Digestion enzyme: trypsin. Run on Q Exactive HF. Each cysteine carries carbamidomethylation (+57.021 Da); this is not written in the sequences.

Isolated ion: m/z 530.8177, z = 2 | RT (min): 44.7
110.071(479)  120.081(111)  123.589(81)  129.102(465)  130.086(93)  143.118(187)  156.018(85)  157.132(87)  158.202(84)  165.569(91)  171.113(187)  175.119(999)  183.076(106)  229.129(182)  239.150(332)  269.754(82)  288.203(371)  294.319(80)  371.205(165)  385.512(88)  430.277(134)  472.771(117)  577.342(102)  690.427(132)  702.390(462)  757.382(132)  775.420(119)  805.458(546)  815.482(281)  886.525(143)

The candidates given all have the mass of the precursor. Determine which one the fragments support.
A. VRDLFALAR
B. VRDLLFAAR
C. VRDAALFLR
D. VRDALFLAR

Answer A: VRDLFALAR.

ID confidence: very high, 99%
What each peak is: 120.08: imm. F, 175.12: y1, 229.13: y2-NH3, 239.15: b2-NH3, 371.21: b3, 430.28: y4, 472.77: y8-NH3++, 577.34: y5, 690.43: y6, 702.39: b6, 805.46: y7, 815.48: b7, 886.53: b8